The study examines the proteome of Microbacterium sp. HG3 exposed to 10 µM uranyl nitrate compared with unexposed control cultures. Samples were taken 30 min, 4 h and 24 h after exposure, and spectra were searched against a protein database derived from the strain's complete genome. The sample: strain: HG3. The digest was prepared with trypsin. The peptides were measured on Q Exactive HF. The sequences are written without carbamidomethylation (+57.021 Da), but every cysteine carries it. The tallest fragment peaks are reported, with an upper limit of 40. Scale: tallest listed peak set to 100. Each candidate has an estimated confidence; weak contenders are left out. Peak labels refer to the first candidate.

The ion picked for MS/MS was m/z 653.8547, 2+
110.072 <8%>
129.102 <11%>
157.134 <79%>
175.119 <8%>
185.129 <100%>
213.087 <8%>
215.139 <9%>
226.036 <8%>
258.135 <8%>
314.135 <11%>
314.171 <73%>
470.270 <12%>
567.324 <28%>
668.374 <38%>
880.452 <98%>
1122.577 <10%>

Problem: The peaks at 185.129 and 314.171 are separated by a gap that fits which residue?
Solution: With a residue mass of 129.043, glutamate (E) matches the gap of 129.042.

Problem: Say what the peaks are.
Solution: 175.119 = y1 +R, 470.270 = y4 +PPT, 567.324 = y5 +P, 668.374 = y6 +T, 880.452 = y8 +PD, 1122.577 = y10 +EL, 185.129 = b2 +AI, 314.171 = b3 +E, 157.134 = a2, 213.087 = internal-PD, 314.135 = internal-PDT

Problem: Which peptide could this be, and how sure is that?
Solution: {"AIELPDTPPPTR": 0.99}